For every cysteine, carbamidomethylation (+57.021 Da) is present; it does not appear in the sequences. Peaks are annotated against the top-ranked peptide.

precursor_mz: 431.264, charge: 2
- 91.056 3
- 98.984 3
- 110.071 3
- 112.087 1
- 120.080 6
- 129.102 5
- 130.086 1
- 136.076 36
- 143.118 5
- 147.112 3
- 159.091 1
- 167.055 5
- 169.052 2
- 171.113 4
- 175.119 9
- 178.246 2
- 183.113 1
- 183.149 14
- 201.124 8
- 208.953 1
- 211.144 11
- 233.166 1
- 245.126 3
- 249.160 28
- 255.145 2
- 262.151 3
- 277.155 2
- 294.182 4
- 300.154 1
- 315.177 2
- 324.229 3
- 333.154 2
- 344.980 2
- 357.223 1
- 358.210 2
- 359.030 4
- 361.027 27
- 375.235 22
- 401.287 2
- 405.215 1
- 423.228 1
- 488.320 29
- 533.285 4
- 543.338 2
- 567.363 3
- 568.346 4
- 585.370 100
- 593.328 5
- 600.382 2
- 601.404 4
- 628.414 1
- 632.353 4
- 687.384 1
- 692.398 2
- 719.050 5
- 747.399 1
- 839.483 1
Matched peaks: 175.119 y1, 262.151 y2, 375.235 y3, 488.320 y4, 585.370 y5, 277.155 b2, 600.382 b5, 245.126 y2-NH3, 357.223 y3-H2O, 358.210 y3-NH3, 567.363 y5-H2O, 568.346 y5-NH3, 249.160 a2, 183.113 int(LS-H2O), 183.149 int(LP-CO), 201.124 int(LS), 211.144 int(LP), 324.229 int(LPL), 112.087 R-NH3 immonium, 136.076 Y immonium
Suggested sequence: YLPLLSR
Conf.: confident
Molecular formula: C41H68N10O10; Explained intensity: 70%; Cleavages seen: 5 of 6; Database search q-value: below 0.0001; Measured neutral mass: 860.513 Da; Residues the ladder does not order: Y1-L2

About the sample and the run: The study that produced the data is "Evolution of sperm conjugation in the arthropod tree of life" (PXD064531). Experimental condition: organism: Cuerna striata; material: spermatostyles (pooled from several males); extract: SDS-PAGE gel slice, in-gel tryptic digest; fraction: gel slice 2. The proteins underwent trypsin digestion. The instrument in this experiment was Orbitrap Fusion Lumos.